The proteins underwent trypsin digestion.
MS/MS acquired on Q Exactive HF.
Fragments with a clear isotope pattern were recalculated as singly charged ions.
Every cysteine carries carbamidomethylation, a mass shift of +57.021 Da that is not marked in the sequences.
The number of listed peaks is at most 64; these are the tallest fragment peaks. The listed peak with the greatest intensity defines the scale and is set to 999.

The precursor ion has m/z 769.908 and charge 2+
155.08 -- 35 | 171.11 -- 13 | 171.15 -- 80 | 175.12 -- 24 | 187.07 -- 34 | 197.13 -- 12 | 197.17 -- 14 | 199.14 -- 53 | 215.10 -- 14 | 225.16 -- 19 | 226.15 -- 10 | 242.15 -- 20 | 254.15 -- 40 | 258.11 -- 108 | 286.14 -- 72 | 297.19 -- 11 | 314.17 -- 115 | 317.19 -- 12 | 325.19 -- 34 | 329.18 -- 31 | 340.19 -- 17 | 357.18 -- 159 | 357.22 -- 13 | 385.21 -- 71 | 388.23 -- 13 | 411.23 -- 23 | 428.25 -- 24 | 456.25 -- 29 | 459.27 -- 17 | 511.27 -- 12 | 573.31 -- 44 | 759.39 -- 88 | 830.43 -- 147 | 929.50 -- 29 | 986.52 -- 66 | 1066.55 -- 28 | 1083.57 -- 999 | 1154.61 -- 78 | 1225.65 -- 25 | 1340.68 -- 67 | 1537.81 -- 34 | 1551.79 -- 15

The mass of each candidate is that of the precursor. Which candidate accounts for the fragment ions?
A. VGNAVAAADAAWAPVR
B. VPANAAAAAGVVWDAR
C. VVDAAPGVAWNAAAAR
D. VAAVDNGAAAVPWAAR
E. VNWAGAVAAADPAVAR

The answer is C, VVDAAPGVAWNAAAAR. Matched b and y ions per candidate: 1 for A, 2 for B, 17 for C, 6 for D and 1 for E.

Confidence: 0.99
Peaks accounted for: y1 175.12, y3 317.19, y4 388.23, y5 459.27, y6 573.31, y7 759.39, y8 830.43, y9 929.50, y10 986.52, y11 1083.57, y12 1154.61, y13 1225.65, y14 1340.68, b2 199.14, b3 314.17, b4 385.21, b5 456.25, y11-NH3 1066.55, a2 171.15, a4 357.22, a5 428.25, PG internal 155.08, VA internal 171.11, DA internal 187.07, VD internal 215.10, PGV internal 254.15, DAA internal 258.11, VDA internal 286.14, APGV internal 325.19, VDAA internal 357.18, PGVAW internal 511.27